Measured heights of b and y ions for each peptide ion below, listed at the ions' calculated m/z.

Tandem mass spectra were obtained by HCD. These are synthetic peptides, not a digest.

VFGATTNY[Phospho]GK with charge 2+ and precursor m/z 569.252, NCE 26
m=891.361 h=999 y(8)
m=247.144 h=280 b(2)
m=763.302 h=270 y(6)
m=519.718 h=260 y(9)++
m=304.166 h=140 b(3)
m=662.255 h=130 y(5)
m=1038.429 h=110 y(9)
m=834.339 h=90 y(7)
m=375.203 h=60 b(4)
m=561.207 h=50 y(4)
m=447.164 h=30 y(3)
m=204.134 h=20 y(2)
m=446.184 h=20 y(8)++
m=382.155 h=10 y(6)++
m=417.673 h=10 y(7)++

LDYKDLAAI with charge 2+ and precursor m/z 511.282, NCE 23
m=890.462 h=999 b(8)
m=132.102 h=669 y(1)
m=819.425 h=669 b(7)
m=203.139 h=480 y(2)
m=793.445 h=420 y(7)
m=229.118 h=260 b(2)
m=908.472 h=220 y(8)
m=445.735 h=180 b(8)++
m=748.388 h=110 b(6)
m=410.216 h=100 b(7)++
m=630.382 h=70 y(6)
m=502.287 h=50 y(5)
m=635.304 h=40 b(5)
m=274.176 h=30 y(3)
m=392.182 h=20 b(3)
m=520.277 h=20 b(4)
m=397.226 h=10 y(7)++

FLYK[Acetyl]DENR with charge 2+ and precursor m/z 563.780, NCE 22
m=866.400 h=999 y(6)
m=433.704 h=819 y(6)++
m=261.160 h=480 b(2)
m=703.337 h=320 y(5)
m=533.231 h=240 y(4)
m=490.246 h=160 y(7)++
m=424.223 h=70 b(3)
m=594.329 h=70 b(4)
m=418.204 h=60 y(3)
m=289.162 h=50 y(2)
m=979.484 h=50 y(7)
m=709.356 h=30 b(5)
m=175.119 h=20 y(1)
m=838.398 h=20 b(6)

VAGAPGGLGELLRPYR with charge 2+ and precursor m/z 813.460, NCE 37
m=664.378 h=999 y(12)++
m=228.134 h=839 b(3)
m=435.235 h=350 y(3)
m=175.119 h=280 y(1)
m=171.113 h=230 b(2)
m=728.407 h=230 y(14)++
m=763.926 h=210 y(15)++
m=1327.748 h=210 y(12)
m=699.896 h=120 y(13)++
m=299.171 h=100 b(4)
m=817.504 h=70 y(6)
m=1191.684 h=60 b(13)
m=587.341 h=50 y(10)++
m=1003.568 h=50 y(8)
m=1230.695 h=50 y(11)
m=591.336 h=30 y(4)
m=596.346 h=30 b(13)++
m=615.851 h=30 y(11)++
m=1173.674 h=30 y(10)
m=1451.801 h=30 b(15)
m=338.182 h=20 y(2)
m=502.288 h=20 y(8)++
m=558.830 h=20 y(9)++
m=704.420 h=20 y(5)
m=809.415 h=20 b(10)
m=1455.807 h=20 y(14)
m=396.224 h=10 b(5)
m=453.246 h=10 b(6)
m=623.351 h=10 b(8)
m=946.547 h=10 y(7)

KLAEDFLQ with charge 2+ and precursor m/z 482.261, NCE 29
m=147.076 h=999 y(1)
m=704.361 h=330 b(6)
m=817.445 h=320 b(7)
m=260.160 h=130 y(2)
m=557.293 h=100 b(5)
m=442.266 h=40 b(4)
m=313.223 h=30 b(3)
m=242.186 h=20 b(2)

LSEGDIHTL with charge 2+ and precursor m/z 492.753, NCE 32
m=871.416 h=999 y(8)
m=370.208 h=849 y(3)
m=233.150 h=659 y(2)
m=132.102 h=529 y(1)
m=201.123 h=519 b(2)
m=853.405 h=519 b(8)
m=655.341 h=480 y(6)
m=784.384 h=470 y(7)
m=483.293 h=240 y(4)
m=598.320 h=70 y(5)

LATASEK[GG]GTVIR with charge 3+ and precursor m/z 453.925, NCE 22
m=588.323 h=999 y(10)++
m=623.841 h=460 y(11)++
m=185.128 h=300 b(2)
m=502.280 h=290 y(8)++
m=545.341 h=270 y(5)
m=537.799 h=160 y(9)++
m=387.271 h=80 y(3)
m=394.243 h=80 y(6)++
m=488.319 h=80 y(4)
m=288.203 h=60 y(2)
m=175.119 h=50 y(1)
m=787.478 h=50 y(6)
m=1003.553 h=50 y(8)
m=286.176 h=40 b(3)
m=458.764 h=30 y(7)++
m=408.217 h=20 b(7)++
m=573.288 h=20 b(6)
m=916.521 h=20 y(7)

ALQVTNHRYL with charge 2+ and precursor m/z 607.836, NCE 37
m=803.416 h=999 y(6)
m=902.484 h=719 y(7)
m=185.128 h=679 b(2)
m=1030.543 h=386 y(8)
m=702.368 h=346 y(5)
m=313.187 h=280 b(3)
m=588.325 h=266 y(4)
m=451.266 h=173 y(3)
m=402.212 h=67 y(6)++
m=451.746 h=53 y(7)++
m=351.688 h=40 y(5)++
m=412.255 h=27 b(4)
m=515.775 h=27 y(8)++

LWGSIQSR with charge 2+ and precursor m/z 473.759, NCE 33
m=647.347 h=999 y(6)
m=833.426 h=180 y(7)
m=175.119 h=100 y(1)
m=590.326 h=80 y(5)
m=300.171 h=70 b(2)
m=503.294 h=50 y(4)
m=390.210 h=40 y(3)
m=262.151 h=20 y(2)

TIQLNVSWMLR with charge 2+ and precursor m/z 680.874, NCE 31
m=905.466 h=999 y(7)
m=1146.609 h=879 y(9)
m=1018.550 h=849 y(8)
m=692.355 h=799 y(5)
m=343.198 h=440 b(3)
m=215.139 h=360 b(2)
m=791.423 h=360 y(6)
m=605.323 h=190 y(4)
m=175.119 h=170 y(1)
m=419.243 h=130 y(3)
m=288.203 h=100 y(2)
m=456.282 h=60 b(4)
m=570.325 h=20 b(5)

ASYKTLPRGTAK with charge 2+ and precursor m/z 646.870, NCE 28
m=843.505 h=999 y(8)
m=629.373 h=639 y(6)
m=567.835 h=480 y(10)++
m=486.303 h=330 y(9)++
m=742.457 h=320 y(7)
m=611.351 h=260 y(11)++
m=971.600 h=200 y(9)
m=573.817 h=180 b(11)++
m=664.366 h=170 b(6)
m=551.282 h=150 b(5)
m=450.235 h=120 b(4)
m=147.113 h=70 y(1)
m=1146.627 h=60 b(11)
m=1075.589 h=50 b(10)
m=218.150 h=40 y(2)
m=376.219 h=40 y(4)
m=422.256 h=40 y(8)++
m=538.298 h=40 b(10)++
m=1134.663 h=40 y(10)
m=159.076 h=30 b(2)
m=322.140 h=30 b(3)
m=917.520 h=30 b(8)